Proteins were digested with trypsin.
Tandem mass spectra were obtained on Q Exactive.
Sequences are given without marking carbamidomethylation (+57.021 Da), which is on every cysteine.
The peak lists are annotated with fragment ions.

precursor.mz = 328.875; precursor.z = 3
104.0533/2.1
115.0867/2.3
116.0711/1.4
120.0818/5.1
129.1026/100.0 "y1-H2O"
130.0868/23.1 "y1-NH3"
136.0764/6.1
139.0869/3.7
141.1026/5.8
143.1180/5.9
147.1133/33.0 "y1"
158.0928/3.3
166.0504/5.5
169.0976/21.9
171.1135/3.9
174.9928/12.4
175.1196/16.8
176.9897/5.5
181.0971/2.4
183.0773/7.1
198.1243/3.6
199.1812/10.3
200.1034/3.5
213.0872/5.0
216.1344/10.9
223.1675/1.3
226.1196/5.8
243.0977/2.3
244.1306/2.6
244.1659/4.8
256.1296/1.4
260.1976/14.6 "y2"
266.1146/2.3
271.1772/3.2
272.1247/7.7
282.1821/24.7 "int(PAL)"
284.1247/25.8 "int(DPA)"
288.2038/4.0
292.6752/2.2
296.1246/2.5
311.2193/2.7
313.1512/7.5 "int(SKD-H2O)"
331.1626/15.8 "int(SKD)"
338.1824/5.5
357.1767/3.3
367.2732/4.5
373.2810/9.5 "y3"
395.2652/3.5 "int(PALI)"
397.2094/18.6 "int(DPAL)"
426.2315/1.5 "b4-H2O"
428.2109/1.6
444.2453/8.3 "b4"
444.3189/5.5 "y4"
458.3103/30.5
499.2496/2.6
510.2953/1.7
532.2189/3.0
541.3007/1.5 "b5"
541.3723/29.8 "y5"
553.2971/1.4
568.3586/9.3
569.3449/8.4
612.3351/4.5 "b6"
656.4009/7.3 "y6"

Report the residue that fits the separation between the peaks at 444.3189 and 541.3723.
Gap: 97.0534 | Match: proline (P) | Residue mass: 97.0528

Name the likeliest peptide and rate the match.
1. ISKDPALIK (confidence 99%)

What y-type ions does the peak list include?
y1, y2, y3, y4, y5 and y6.